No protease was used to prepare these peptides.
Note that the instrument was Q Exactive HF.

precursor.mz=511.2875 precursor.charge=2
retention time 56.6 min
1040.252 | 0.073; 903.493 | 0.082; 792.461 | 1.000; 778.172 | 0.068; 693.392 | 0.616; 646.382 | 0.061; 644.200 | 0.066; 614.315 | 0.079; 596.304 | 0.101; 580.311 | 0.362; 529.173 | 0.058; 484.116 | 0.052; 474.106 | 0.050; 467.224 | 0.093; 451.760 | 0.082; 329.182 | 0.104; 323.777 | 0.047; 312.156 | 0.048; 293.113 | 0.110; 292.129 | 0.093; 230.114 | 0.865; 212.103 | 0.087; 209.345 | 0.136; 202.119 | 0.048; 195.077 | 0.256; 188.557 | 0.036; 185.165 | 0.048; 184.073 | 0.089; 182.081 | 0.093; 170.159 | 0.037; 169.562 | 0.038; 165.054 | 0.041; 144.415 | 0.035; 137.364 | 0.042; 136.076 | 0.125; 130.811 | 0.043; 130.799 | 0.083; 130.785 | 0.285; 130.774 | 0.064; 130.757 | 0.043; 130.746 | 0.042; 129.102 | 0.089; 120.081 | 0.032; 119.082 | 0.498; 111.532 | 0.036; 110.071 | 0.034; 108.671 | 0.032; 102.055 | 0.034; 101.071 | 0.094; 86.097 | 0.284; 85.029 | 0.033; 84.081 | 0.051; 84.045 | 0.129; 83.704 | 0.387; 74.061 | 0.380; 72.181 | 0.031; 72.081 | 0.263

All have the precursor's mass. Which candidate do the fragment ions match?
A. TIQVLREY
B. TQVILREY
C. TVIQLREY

B; TQVILREY.

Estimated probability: 0.99
Labelled peaks:
ion	m/z
immonium V	72.081
a1	74.061
immonium E-H2O	84.045
immonium L/I	86.097
immonium Q	101.071
immonium E	102.055
immonium Y	136.076
y1	182.081
a2	202.119
b2-H2O	212.103
b2	230.114
y2-H2O	293.113
b3-NH3	312.156
b3	329.182
y7-H2O 2+	451.760
y3	467.224
y4	580.311
y5	693.392
y6	792.461
y7-NH3	903.493